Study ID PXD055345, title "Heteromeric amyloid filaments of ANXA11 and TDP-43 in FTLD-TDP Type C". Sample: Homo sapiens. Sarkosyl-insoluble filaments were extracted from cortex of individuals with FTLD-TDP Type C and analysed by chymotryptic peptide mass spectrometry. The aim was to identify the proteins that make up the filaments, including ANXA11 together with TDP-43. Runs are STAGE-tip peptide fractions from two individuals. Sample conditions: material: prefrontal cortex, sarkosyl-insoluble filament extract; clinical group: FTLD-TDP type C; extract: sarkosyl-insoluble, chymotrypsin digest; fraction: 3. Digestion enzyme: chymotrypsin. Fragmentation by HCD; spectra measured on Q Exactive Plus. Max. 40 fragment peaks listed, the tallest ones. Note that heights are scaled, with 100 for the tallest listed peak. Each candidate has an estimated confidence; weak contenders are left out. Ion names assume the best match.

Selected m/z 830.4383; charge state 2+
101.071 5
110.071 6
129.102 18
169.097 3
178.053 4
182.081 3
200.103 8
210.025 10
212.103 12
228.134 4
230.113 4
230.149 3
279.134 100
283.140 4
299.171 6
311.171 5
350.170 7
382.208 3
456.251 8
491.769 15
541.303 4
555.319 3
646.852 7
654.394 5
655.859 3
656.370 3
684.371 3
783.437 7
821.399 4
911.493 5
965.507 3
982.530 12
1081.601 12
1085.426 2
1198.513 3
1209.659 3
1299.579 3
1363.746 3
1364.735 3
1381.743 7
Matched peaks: 101.07 is imm. Q, 169.10 is AP internal, 182.08 is y1, 200.10 is b2, 212.10 is QT-H2O internal, 228.13 is QV internal, 230.11 is QT internal, 279.13 is y2, 299.17 is b3, 350.17 is y3, 456.25 is b8²⁺, 491.77 is b9²⁺, 541.30 is b10²⁺, 555.32 is b5, 646.85 is b12-H2O²⁺, 654.39 is b6, 655.86 is b12²⁺, 783.44 is b7, 911.49 is b8, 965.51 is b9-NH3, 982.53 is b9, 1081.60 is b10, 1209.66 is b11, 1381.74 is b13
Peptide: AQVKQVEQAVQTAPY, probability 0.99
PTMs: none
Formula: C73H118N20O24
Theoretical neutral mass: 1658.8628 Da
Precursor error: -0.4 ppm
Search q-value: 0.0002
From protein: Protein bassoon (BSN, Q9UPA5)
Observed mass: 1658.862 Da
Order not fixed by the main ion series: A1-Q2, K4-Q5